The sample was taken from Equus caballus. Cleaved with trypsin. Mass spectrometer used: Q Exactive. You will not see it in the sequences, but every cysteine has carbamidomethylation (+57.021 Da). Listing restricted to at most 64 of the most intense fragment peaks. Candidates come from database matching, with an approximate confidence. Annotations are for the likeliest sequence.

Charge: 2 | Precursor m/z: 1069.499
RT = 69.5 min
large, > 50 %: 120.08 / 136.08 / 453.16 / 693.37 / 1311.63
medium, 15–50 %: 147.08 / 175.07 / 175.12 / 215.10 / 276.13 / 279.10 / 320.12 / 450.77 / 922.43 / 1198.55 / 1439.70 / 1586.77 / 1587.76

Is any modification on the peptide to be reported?
No reportable modification.

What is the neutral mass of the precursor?
The m/z less the proton mass (1.00728), all multiplied by 2, is 2136.983 Da.

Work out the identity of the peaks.
136.08 [Imm-Y]; 693.37 [y6]; 453.16 [b4]; 1311.63 [y11]; 120.08 [Imm-F]; 279.10 [internal YD]; 1198.55 [y10]; 1586.77 [y13]; 175.07 [b2]; 175.12 [y1]; 922.43 [y8]; 276.13 [internal FQ]; 147.08 [a2]; 320.12 [b3-H2O]; 1439.70 [y12]; 215.10 [internal DV]

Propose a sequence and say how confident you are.
SSYDVFQLEFNDGAYNIR 99%

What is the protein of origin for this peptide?
Fascin (FSCN1, A0A3Q2LLZ6), residues 409 to 426.

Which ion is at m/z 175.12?
The peak at m/z 175.12 is the ion y1, which here means the last residue (R), charge 1+.

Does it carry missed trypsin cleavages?
It has none.